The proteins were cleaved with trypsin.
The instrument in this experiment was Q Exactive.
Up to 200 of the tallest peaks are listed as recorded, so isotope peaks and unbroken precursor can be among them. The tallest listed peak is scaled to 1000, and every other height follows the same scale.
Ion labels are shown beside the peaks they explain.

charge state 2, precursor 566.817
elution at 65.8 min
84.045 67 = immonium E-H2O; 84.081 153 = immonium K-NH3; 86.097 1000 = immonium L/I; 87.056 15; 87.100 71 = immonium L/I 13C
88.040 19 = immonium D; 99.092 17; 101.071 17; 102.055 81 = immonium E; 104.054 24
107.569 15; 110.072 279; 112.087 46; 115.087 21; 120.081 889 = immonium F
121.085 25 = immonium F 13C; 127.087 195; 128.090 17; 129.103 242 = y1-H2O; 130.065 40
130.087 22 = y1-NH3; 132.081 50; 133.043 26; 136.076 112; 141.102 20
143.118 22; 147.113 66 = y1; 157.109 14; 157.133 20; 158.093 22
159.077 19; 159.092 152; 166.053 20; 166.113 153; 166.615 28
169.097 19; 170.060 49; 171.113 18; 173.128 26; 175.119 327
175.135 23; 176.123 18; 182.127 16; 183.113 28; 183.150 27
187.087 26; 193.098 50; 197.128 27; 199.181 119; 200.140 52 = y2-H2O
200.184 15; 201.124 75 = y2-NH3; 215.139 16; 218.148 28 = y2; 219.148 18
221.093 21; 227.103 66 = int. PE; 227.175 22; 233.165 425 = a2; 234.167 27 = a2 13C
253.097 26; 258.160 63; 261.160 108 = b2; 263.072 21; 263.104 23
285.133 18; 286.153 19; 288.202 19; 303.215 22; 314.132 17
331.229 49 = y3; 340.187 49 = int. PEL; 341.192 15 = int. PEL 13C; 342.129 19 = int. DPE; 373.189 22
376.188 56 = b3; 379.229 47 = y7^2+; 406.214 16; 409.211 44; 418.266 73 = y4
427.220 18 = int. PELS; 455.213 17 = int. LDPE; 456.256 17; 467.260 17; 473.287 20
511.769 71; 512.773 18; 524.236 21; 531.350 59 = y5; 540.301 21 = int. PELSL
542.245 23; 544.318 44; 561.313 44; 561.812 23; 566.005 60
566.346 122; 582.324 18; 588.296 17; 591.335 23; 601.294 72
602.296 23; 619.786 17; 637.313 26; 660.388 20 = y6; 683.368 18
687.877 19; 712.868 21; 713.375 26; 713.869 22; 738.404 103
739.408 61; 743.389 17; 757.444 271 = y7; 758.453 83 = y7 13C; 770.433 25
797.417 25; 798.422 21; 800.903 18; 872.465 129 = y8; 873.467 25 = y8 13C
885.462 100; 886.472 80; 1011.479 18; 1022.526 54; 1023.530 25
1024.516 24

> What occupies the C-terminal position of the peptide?
Lysine (K).

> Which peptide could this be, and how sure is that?
FLDPELSLAK
Certainty: very high
Not ruled out: none

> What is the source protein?
Uncharacterized protein (DPMN_173831, A0A9D4IEK4), residues 200 to 209.

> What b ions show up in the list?
b2 and b3.